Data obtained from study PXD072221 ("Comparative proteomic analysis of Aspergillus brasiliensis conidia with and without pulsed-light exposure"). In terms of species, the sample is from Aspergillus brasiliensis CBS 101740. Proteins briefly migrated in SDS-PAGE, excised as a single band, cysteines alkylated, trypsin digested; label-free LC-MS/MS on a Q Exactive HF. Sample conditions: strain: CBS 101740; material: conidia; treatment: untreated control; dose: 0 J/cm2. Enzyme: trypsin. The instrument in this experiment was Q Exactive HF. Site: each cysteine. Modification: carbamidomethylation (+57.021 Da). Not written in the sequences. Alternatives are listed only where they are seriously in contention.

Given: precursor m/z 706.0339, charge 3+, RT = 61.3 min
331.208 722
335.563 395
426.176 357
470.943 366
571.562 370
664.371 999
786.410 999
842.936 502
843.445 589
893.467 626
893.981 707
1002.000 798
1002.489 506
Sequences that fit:
#1 LGCTIEDIRGNVLSAADVGR - 90%
Intensity explained: 66% | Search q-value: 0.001 | Stretches of unproven order: G2-C3, E6-D7, I8-D17, V18-R20
Peak identities: {"y3": 331.21, "y13^2": 664.37, "y15^2": 786.41, "y16^2": 842.94, "y16^2 isotope": 843.45, "y17^2": 893.47, "y19^2": 1002.00}